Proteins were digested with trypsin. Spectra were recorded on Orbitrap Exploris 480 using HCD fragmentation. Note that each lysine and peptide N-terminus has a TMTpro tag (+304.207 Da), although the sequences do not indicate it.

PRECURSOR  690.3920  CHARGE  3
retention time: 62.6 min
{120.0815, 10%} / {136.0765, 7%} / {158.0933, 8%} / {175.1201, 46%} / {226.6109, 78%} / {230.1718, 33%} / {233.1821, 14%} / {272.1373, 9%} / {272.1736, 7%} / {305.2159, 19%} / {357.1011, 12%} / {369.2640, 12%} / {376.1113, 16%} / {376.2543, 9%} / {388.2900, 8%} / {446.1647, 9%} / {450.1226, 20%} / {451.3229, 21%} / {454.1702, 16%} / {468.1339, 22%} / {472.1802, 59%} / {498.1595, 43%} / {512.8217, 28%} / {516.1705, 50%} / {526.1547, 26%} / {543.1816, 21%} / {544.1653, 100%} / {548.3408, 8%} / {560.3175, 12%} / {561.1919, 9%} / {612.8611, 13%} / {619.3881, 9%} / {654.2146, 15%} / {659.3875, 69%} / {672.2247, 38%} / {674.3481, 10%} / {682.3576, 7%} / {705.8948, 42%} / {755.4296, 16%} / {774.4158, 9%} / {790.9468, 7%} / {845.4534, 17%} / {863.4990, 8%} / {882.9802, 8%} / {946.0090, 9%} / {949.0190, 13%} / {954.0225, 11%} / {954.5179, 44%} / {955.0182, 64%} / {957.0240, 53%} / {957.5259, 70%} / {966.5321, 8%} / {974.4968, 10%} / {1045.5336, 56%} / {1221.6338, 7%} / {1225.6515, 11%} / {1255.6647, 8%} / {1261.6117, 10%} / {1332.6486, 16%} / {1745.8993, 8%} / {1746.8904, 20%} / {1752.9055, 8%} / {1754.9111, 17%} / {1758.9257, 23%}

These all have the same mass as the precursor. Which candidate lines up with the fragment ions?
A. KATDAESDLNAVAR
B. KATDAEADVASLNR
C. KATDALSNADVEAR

B. Matched b and y ions by option: 10 for A, 16 for B and 8 for C.

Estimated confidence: 0.99
Interpreted peaks: 175.1201 = y1 +R; 560.3175 = y5; 659.3875 = y6 +V; 774.4158 = y7 +D; 845.4534 = y8 +A; 974.4968 = y9 +E; 1045.5336 = y10 +A; 1261.6117 = y12 +TD; 1332.6486 = y13 +A; 369.2640 = b1++ +K; 512.8217 = b4++ +ATD; 548.3408 = b5++ +A; 612.8611 = b6++ +E; 705.8948 = b8++ +AD; 755.4296 = b9++ +V; 790.9468 = b10++ +A; 158.0933 = y1-NH3; 272.1373 = y2-NH3; 305.2159 = cleaved tag